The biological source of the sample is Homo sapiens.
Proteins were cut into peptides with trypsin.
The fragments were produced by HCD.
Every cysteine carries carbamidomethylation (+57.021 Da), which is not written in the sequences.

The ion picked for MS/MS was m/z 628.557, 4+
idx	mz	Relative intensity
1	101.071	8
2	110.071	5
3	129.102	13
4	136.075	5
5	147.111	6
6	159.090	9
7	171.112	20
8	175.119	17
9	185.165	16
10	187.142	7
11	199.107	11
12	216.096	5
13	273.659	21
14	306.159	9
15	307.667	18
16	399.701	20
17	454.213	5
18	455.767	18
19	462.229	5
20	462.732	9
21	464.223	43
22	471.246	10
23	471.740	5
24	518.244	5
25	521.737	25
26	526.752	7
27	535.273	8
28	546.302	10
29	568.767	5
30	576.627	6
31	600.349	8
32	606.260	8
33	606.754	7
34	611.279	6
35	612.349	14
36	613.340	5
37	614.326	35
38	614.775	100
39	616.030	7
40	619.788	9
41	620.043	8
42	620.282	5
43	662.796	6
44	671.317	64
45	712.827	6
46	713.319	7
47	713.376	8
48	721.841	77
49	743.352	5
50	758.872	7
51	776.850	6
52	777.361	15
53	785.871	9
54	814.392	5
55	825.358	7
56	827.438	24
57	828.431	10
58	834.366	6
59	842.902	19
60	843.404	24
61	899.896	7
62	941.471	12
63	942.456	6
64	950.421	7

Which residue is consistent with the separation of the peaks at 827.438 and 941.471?
Gap: 114.033 | Match: asparagine (N) | Residue mass: 114.043

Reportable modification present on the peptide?
Negative.

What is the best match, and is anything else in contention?
VLRNETNNQTIWDEHDNRTR
Confidence in the match: 99%

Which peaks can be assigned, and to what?
101.071 Imm-Q | 110.071 Imm-H | 159.090 Imm-W | 175.119 y1 | 185.165 a2 | 216.096 internal-TN | 273.659 y4 2+ | 399.701 y6 2+ | 462.732 b8-NH3 2+ | 464.223 y7 2+ | 471.246 b8 2+ | 521.737 y8 2+ | 535.273 b9 2+ | 606.260 y9-NH3 2+ | 612.349 b5 | 614.775 y9 2+ | 671.317 y10 2+ | 721.841 y11 2+ | 777.361 y12-NH3 2+ | 785.871 y12 2+ | 827.438 b7 | 941.471 b8